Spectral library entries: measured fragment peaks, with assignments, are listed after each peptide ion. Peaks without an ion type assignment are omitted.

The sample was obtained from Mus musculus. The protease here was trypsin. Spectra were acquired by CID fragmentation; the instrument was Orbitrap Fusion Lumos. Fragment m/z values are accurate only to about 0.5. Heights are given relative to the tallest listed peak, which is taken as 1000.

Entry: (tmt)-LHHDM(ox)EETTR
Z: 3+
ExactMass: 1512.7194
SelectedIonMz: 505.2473
ions:
  366.8: 1000  # b4++
  480.3: 875  # b2
  499.5: 985  # precursor-H2O+++
  635.3: 184  # y5
Confidence in the match: 0.99

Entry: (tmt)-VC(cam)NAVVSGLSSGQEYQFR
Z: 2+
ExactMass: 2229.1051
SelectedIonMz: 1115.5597
ions:
  489.3: 143  # b2
  575.3: 119  # a3
  603.3: 344  # b3
  604.2: 129  # b3 isotope
  613.4: 265  # y4
  646.4: 260  # a4
  674.3: 767  # b4
  675.3: 270  # b4 isotope
  745.5: 204  # a5
  773.4: 974  # b5
  774.4: 579  # b5 isotope
  872.5: 753  # b6
  873.5: 483  # b6 isotope
  927.4: 153  # y7
  959.5: 287  # b7
  998.5: 121  # b8-H2O
  999.5: 203  # b8-NH3
  1014.4: 201  # y8
  1016.5: 214  # b8
  1017.5: 173  # b8 isotope
  1101.4: 454  # y9
  1102.5: 279  # y9 isotope
  1129.7: 167  # b9
  1214.5: 122  # y10
  1216.6: 223  # b10
  1217.7: 185  # b10 isotope
  1271.6: 451  # y11
  1286.6: 106  # b11-NH3
  1341.6: 205  # y12-NH3
  1358.6: 1000  # y12
  1457.7: 687  # y13
  1556.8: 331  # y14
  1617.7: 184  # b14
  1627.8: 120  # y15
  1741.8: 139  # y16
  1901.8: 135  # y17
Confidence in the match: 0.99

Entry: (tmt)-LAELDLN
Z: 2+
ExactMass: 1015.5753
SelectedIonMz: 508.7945
ions:
  229.1: 40  # y2-NH3
  246.1: 88  # y2
  361.0: 30  # y3
  414.2: 29  # b2
  456.1: 41  # y4-H2O
  474.2: 52  # y4
  499.8: 244  # precursor-H2O++
  543.3: 122  # b3
  544.3: 19  # b3 isotope
  656.4: 129  # b4
  657.4: 18  # b4 isotope
  771.4: 496  # b5
  772.4: 75  # b5 isotope
  884.5: 1000  # b6
  885.4: 207  # b6 isotope
Confidence in the match: 0.99